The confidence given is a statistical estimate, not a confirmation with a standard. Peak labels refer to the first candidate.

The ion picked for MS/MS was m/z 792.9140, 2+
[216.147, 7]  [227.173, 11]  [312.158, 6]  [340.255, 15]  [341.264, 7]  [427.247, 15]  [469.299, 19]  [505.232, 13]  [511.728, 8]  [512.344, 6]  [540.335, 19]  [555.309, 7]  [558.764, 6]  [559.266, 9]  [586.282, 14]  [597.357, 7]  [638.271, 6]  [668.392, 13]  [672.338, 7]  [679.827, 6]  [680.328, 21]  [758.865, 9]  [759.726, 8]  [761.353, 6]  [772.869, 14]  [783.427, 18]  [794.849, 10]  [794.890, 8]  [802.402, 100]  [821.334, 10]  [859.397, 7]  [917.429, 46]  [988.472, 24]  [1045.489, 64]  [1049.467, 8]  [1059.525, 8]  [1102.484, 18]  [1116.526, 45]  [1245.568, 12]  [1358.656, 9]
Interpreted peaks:
505.232 y4
802.402 y7
917.429 y8
988.472 y9
1045.489 y10
1116.526 y11
558.764 y11^2
1245.568 y12
1358.656 y13
679.827 y13^2
227.173 b2
340.255 b3
469.299 b4
540.335 b5
597.357 b6
668.392 b7
783.427 b8
586.282 y5-H2O
512.344 a5
Best match: LLLEAGADPTVQDSR
Estimated confidence: 0.99
Modified residues: none
Formula: C67H113N19O25
Monoisotopic mass: 1583.8155 Da
Mass error: -1.3 ppm
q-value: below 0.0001
Protein: tRNA endonuclease ANKZF1 (ANKZF1, Q9H8Y5)
Protein's organism: Homo sapiens
Measured neutral mass: 1583.813 Da
Residues whose order the peaks leave open: P9-V11, Q12-R15

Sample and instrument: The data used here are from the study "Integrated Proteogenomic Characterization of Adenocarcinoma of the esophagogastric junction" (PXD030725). The sample originates from Homo sapiens. The sample: material: esophagogastric junction tissue. The peptides come from proteins digested with trypsin. Data were collected on autoflex.